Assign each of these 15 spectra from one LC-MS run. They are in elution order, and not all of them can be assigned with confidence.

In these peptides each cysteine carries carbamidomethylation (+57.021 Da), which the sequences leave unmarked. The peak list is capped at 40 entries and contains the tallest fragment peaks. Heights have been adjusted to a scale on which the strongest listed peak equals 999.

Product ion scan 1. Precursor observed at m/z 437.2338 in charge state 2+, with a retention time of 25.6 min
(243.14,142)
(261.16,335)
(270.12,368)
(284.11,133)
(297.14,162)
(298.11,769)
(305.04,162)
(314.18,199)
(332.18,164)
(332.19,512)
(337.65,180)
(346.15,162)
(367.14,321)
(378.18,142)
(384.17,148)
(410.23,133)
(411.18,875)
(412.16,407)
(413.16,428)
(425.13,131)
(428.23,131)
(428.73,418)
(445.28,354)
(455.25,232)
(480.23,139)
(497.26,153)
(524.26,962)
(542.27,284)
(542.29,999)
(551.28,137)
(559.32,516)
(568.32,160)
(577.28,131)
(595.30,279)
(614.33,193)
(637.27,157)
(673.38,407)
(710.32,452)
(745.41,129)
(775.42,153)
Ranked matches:
1. QWNLANK	95%
Order not fixed by the main ion series: N6-K7
Ions assigned: {"y2": 261.16, "b2-H2O": 297.14, "b2-NH3": 298.11, "y3": 332.19, "b3-H2O": 411.18, "b3-NH3": 412.16, "prec-H2O 2+": 428.23, "y4": 445.28, "b4-H2O": 524.26, "b4": 542.27, "y5-NH3": 542.29, "y5": 559.32, "b5-H2O": 595.30, "b6-NH3": 710.32, "y6": 745.41}

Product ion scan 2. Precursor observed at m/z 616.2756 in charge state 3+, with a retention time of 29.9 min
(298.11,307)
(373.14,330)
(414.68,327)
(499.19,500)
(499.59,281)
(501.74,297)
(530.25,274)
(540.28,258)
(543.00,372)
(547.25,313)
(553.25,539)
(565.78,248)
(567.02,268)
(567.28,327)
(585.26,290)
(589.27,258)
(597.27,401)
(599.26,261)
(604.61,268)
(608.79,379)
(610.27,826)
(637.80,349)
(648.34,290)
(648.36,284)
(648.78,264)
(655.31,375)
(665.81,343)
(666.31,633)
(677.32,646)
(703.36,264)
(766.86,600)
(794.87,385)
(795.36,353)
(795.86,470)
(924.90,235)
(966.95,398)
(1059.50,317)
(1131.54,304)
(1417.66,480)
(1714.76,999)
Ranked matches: no reliable match

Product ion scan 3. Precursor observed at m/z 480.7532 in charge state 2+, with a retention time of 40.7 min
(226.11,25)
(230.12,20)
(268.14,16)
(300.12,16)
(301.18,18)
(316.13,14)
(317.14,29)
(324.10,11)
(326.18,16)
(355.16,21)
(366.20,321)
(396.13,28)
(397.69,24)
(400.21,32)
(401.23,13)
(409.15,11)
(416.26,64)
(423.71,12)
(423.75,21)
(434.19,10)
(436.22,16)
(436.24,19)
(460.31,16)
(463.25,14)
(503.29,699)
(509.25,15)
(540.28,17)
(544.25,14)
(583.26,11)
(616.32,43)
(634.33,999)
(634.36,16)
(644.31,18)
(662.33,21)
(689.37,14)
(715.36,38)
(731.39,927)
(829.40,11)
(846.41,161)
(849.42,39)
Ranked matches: unidentified
Several fragments fit a peptide of similar m/z: LDPMSLQR (2+), giving y3 416.26, y4 503.29, b5 544.25, y5 634.33, y6 731.39, y7 846.41

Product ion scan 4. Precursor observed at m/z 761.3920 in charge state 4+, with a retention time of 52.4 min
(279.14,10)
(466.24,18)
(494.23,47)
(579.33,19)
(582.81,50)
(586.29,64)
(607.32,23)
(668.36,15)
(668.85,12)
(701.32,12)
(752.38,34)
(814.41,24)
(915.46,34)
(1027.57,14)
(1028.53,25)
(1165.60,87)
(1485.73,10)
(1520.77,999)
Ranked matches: no reliable match

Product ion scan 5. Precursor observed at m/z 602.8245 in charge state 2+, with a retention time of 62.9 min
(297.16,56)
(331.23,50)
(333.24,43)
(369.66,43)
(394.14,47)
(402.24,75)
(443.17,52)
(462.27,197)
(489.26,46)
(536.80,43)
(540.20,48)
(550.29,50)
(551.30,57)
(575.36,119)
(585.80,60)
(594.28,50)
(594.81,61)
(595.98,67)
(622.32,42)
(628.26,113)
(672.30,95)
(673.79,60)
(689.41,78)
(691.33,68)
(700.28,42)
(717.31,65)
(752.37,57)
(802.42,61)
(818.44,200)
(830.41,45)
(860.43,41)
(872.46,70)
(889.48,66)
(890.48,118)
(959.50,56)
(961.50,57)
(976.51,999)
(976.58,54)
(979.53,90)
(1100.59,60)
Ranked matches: none found
Several fragments fit a peptide of similar m/z: NISAENLMALK (2+), giving y3 331.23, y4 462.27, y6 689.41, y7 818.44, y8 889.48, y9 976.51

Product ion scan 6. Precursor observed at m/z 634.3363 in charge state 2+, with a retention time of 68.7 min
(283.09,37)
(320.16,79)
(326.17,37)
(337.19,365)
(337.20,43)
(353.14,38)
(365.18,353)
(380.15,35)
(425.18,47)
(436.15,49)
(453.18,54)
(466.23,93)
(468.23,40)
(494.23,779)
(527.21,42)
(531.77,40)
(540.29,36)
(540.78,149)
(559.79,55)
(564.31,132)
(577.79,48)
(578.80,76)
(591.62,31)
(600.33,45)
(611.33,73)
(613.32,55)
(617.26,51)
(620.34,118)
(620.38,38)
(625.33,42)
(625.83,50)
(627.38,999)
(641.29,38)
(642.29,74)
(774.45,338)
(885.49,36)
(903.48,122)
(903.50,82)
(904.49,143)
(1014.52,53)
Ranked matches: no confident match

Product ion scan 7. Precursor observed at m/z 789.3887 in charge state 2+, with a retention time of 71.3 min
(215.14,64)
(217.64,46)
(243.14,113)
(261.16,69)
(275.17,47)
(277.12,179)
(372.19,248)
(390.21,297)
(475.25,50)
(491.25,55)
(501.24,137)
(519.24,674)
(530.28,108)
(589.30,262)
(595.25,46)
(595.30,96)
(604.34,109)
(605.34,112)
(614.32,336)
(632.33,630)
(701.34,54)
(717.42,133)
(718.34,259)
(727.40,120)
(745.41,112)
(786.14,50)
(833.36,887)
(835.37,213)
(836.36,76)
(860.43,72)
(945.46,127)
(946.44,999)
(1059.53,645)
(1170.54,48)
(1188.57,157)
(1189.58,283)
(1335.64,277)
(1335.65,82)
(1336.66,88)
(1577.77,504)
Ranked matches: unidentified

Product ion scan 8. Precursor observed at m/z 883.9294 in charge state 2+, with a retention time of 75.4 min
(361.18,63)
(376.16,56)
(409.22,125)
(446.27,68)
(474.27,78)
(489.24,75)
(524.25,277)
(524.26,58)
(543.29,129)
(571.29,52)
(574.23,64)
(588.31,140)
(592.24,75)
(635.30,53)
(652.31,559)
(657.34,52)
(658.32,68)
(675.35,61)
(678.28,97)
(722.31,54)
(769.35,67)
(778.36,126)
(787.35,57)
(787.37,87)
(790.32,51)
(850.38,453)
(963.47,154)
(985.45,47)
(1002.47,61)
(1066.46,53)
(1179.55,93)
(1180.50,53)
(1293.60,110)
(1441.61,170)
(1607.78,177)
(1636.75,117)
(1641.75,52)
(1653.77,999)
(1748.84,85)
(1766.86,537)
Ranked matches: no reliable match

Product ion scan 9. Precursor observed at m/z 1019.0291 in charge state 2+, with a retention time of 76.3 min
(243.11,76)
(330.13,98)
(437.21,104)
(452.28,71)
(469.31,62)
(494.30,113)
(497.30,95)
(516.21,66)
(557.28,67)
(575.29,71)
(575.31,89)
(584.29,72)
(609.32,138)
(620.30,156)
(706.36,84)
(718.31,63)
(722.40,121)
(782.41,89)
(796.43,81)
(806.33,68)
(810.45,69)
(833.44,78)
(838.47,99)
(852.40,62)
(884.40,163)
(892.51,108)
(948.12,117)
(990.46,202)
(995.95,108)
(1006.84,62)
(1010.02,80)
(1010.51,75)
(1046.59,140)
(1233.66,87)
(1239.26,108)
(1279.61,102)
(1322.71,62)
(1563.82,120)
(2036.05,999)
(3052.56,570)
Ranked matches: unassigned

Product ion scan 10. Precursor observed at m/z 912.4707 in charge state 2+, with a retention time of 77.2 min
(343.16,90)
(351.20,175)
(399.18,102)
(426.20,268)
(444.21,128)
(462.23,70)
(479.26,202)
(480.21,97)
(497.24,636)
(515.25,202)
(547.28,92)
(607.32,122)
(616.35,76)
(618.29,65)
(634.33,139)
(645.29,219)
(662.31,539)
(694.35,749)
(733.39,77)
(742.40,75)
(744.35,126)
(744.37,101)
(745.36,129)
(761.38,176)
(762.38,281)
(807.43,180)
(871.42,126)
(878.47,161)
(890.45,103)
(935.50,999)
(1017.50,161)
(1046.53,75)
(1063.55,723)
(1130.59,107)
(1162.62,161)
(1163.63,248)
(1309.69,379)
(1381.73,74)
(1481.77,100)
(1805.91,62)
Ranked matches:
1. DNLTAFVQGAISQQGFK	70%
2. NDLTAFVQGAISQQGFK	30%
Ions assigned under the best match: {"b3": 343.16, "y3": 351.20, "b4-H2O": 426.20, "b4": 444.21, "y4-NH3": 462.23, "y4": 479.26, "b5-H2O": 497.24, "b5": 515.25, "y5": 607.32, "b6-NH3": 645.29, "b6": 662.31, "y6": 694.35, "b7-NH3": 744.35, "b7": 761.38, "y7": 807.43, "b8-H2O": 871.42, "y8": 878.47, "y9": 935.50, "b10": 1017.50, "y10-NH3": 1046.53, "y10": 1063.55, "b11": 1130.59, "y11": 1162.62, "y12": 1309.69, "y14": 1481.77}

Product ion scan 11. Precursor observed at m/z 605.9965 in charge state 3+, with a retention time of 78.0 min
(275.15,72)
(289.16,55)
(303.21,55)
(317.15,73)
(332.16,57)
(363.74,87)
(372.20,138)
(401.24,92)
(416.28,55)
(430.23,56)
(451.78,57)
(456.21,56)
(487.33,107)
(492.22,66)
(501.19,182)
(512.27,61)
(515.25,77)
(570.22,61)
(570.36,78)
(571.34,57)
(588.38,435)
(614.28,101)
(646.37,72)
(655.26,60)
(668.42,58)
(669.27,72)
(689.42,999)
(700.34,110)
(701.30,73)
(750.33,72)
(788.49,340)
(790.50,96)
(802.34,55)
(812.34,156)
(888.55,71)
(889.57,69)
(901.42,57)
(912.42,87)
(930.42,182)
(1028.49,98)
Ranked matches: unknown

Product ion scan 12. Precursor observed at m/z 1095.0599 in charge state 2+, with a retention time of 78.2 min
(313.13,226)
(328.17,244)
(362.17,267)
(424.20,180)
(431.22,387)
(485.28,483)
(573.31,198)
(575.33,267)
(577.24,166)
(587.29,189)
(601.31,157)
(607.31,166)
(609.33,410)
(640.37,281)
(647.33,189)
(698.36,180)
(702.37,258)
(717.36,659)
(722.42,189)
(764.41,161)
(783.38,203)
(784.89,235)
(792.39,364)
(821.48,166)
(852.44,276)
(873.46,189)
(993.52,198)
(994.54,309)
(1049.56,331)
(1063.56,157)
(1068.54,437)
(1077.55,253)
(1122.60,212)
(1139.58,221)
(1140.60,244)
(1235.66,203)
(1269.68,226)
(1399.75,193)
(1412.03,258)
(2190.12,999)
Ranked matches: no confident match

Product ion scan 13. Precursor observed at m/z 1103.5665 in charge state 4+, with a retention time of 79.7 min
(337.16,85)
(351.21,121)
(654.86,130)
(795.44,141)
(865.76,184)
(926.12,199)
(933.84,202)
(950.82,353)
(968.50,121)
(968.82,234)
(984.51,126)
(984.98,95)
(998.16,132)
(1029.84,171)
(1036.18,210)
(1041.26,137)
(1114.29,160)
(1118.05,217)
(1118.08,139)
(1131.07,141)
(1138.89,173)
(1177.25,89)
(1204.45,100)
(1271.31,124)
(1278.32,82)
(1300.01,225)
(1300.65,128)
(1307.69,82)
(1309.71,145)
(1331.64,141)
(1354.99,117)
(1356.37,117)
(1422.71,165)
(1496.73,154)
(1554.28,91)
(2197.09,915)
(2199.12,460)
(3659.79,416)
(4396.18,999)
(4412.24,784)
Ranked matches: no reliable match

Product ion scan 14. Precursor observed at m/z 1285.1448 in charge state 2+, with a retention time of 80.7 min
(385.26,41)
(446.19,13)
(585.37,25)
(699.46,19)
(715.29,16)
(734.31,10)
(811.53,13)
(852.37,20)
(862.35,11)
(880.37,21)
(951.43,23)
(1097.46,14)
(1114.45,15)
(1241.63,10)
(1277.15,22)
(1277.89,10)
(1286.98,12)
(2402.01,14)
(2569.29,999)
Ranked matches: unassigned

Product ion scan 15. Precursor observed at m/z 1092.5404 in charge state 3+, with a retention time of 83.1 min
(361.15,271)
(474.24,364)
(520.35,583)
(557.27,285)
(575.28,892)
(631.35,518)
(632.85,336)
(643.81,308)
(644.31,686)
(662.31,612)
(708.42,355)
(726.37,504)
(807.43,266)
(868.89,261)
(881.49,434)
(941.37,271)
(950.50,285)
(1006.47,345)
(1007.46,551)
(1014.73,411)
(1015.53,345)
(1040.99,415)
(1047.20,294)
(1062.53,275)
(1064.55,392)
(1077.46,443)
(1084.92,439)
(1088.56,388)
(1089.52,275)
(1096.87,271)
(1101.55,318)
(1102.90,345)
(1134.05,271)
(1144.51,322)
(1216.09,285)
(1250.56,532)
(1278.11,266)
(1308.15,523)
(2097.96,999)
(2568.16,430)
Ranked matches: none found
Several fragments fit a peptide of similar m/z: GTMALTSPSCTSFSSPIVWSINNQGMFILK (3+), giving b5 474.24, y4 520.35, b6 575.28, y9 1064.55, b20 2097.96

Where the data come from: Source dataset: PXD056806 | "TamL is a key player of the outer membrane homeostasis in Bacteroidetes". Sample: Flavobacterium johnsoniae. Conditions of this sample: medium: CYE medium. The digesting enzyme was trypsin. The mass spectrometer was timsTOF Pro.